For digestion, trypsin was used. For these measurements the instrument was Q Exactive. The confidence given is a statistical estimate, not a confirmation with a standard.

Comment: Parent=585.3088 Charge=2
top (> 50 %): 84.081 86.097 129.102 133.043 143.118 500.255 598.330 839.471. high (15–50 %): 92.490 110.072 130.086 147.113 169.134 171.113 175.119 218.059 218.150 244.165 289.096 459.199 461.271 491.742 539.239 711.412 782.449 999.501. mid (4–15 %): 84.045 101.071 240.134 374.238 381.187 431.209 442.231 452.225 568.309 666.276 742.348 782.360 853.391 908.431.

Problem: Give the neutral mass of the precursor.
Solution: That works out to 1168.603 Da: (m/z − 1.00728) × 2.

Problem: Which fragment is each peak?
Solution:
147.113 y1
218.150 y2
374.238 y4
461.271 y5
598.330 y6
711.412 y7
782.449 y8
839.471 y9
999.501 y10
500.255 y10(2+)
171.113 b2
459.199 b5
853.391 b9
129.102 y1-H2O
130.086 y1-NH3
491.742 y10-NH3(2+)
143.118 a2
431.209 a5
218.059 int C(cam)G
289.096 int C(cam)GA
381.187 int HSGV
84.081 imm. K-NH3
86.097 imm. L/I
110.072 imm. H
133.043 imm. C(cam)

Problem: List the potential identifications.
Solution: GLC(cam)GAIHSGVAK
ID confidence: firm
Alternatives: none found